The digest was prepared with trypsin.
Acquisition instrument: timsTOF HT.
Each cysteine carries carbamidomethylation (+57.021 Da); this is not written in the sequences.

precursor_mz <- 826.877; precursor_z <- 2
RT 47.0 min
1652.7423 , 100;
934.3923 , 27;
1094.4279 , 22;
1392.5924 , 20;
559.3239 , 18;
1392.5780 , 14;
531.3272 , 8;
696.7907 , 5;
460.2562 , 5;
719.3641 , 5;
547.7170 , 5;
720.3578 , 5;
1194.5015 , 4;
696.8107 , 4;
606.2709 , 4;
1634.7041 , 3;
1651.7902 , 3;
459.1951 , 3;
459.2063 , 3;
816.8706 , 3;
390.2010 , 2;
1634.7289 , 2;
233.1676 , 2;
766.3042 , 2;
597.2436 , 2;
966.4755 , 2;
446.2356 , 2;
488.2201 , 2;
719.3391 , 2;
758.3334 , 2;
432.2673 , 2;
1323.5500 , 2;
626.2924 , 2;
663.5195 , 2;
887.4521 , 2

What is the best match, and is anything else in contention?
FIAGAVCPACSEQDK
Confidence in the match: 99%

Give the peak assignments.
390.2010	y3
606.2709	y5
766.3042	y6
934.3923	y8
1094.4279	y9
547.7170	y9^2
597.2436	y10^2
1392.5924	y13
696.7907	y13^2
460.2562	b5
559.3239	b6
719.3641	b7
887.4521	b9
459.1951	y8-NH3^2
233.1676	a2
531.3272	a6
1652.7423	p

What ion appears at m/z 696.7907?
The ion observed at m/z 696.7907 is y13^2. It represents the last 13 residues (AGAVCPACSEQDK), charge 2+.

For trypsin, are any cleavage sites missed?
Zero missed sites.

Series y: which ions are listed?
y3, y5, y6, y8, y9, y10 and y13.